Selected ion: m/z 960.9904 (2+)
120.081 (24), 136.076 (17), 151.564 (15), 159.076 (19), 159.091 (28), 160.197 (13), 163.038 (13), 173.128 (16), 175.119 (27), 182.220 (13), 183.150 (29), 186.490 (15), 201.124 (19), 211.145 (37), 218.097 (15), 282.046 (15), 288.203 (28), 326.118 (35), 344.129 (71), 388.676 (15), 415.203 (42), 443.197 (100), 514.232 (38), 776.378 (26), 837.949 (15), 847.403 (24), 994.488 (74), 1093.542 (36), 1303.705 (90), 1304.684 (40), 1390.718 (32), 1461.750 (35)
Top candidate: C[Carbamidomethyl]SIVASPLVFATEEEIR - confident, 99%
Calculated mass: 1919.9663 Da | Precursor mass error: -0.0 ppm | Explained intensity: 39% | Cleavages seen: 9 of 16 | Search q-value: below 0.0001 | Protein: Proline--tRNA ligase (proS, B4F249) | Protein's organism: Proteus mirabilis | Neutral mass: 1919.966 Da | Residues the ladder does not order: C1-V4, P7-L8, T12-E15
Peak annotations: 175.12 = y1; 288.20 = y2; 776.38 = y6; 847.40 = y7; 994.49 = y8; 1093.54 = y9; 1303.71 = y11; 1390.72 = y12; 1461.75 = y13; 120.08 = Imm-F

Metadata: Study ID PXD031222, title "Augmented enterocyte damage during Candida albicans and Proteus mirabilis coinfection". Species in the dataset: Candida albicans and Proteus mirabilis HI4320. Conditions of this sample: strain: HI4320; medium: KBM cell culture medium; treatment: none (unconditioned medium); time: 5 h. Protease for the digest: trypsin. Instrument: Q Exactive HF.